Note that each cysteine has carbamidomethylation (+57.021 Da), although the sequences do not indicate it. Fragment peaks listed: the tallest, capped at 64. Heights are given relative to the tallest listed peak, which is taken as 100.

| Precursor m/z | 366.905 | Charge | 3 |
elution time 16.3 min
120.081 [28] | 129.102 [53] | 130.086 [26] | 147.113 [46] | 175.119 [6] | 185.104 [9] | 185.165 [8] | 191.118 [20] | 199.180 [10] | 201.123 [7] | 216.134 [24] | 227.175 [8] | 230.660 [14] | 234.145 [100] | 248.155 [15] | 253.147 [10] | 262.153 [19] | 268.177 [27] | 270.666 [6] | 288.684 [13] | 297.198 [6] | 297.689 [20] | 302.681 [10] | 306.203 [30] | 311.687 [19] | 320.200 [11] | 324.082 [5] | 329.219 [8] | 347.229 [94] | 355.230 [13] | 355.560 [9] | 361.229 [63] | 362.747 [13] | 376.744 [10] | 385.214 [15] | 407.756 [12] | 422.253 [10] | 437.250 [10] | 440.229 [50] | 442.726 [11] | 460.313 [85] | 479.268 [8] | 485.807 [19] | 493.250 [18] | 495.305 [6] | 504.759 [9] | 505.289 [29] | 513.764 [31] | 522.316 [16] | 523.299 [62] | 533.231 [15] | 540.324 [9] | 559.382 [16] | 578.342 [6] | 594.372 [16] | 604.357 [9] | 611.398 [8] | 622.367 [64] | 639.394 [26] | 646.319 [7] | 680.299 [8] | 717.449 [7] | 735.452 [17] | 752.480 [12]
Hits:
1. KRPGTVILSK	99%
Modifications: none
Molecular formula: C49H91N15O13
Calculated monoisotopic mass: 1097.6921 Da
Explained intensity: 66%
Backbone bonds with an ion: 8 of 9
Measured neutral mass: 1097.693 Da
Ion assignments:
147.113: y1
234.145: y2
347.229: y3
460.313: y4
230.660: y4 2+
559.382: y5
717.449: y7
407.756: y8 2+
485.807: y9 2+
540.324: b5
270.666: b5 2+
639.394: b6
320.200: b6 2+
752.480: b7
376.744: b7 2+
129.102: y1-H2O
130.086: y1-NH3
216.134: y2-H2O
329.219: y3-H2O
268.177: b2-NH3
422.253: b4-NH3
522.316: b5-H2O
523.299: b5-NH3
262.153: b5-NH3 2+
622.367: b6-NH3
311.687: b6-NH3 2+
735.452: b7-NH3
611.398: a6
361.229: parent-NH3 3+
199.180: internal IL-CO
201.123: internal TV
227.175: internal IL

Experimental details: The sample: run type: standard. Frag. method: HCD. Source: synthetic peptides.